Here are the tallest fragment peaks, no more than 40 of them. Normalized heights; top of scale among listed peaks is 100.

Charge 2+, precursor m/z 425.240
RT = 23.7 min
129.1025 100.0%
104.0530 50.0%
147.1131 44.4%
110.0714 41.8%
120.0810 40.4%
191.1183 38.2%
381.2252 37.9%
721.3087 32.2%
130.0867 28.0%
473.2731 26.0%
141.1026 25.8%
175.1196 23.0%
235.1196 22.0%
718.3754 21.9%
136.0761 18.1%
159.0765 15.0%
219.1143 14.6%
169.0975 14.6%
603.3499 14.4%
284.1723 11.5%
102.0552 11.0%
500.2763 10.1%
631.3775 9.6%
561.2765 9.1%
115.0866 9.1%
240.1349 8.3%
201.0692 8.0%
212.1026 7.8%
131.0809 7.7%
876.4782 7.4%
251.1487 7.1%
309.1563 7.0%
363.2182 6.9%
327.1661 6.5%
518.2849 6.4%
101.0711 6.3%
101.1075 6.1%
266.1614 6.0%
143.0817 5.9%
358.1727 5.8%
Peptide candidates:
* AFLHPHK 99%
Mods: none | Calculated mass: 848.4657 Da | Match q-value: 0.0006 | Protein match: Glucose-methanol-choline oxidoreductase N-terminal domain-containing protein (A0A8R1WIU0) | Protein positions: 345-351 | Organism: Bombyx mori
Ion assignments:
129.1025 100.0% <y1-H2O>
104.0530 50.0% <n/a>
147.1131 44.4% <y1>
110.0714 41.8% <immonium H>
120.0810 40.4% <immonium F>
191.1183 38.2% <a2>
381.2252 37.9% <y3>
721.3087 32.2% <n/a>
130.0867 28.0% <y1-NH3>
473.2731 26.0% <n/a>
141.1026 25.8% <n/a>
175.1196 23.0% <n/a>
235.1196 22.0% <n/a>
718.3754 21.9% <n/a>
136.0761 18.1% <n/a>
159.0765 15.0% <n/a>
219.1143 14.6% <b2>
169.0975 14.6% <n/a>
603.3499 14.4% <n/a>
284.1723 11.5% <y2>
102.0552 11.0% <n/a>
500.2763 10.1% <y4-H2O>
631.3775 9.6% <n/a>
561.2765 9.1% <n/a>
115.0866 9.1% <n/a>
240.1349 8.3% <n/a>
201.0692 8.0% <n/a>
212.1026 7.8% <n/a>
131.0809 7.7% <n/a>
876.4782 7.4% <n/a>
251.1487 7.1% <n/a>
309.1563 7.0% <n/a>
363.2182 6.9% <n/a>
327.1661 6.5% <n/a>
518.2849 6.4% <y4>
101.0711 6.3% <n/a>
101.1075 6.1% <immonium K>
266.1614 6.0% <y2-H2O>
143.0817 5.9% <n/a>
358.1727 5.8% <n/a>

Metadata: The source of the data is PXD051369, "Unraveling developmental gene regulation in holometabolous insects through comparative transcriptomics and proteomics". This one is from Bombyx mori. Conditions of this sample: material: whole animal; time: pupa, day 3 post-pupation; stage: pupa. The proteins underwent trypsin digestion. Acquisition: HCD on Orbitrap Exploris 480.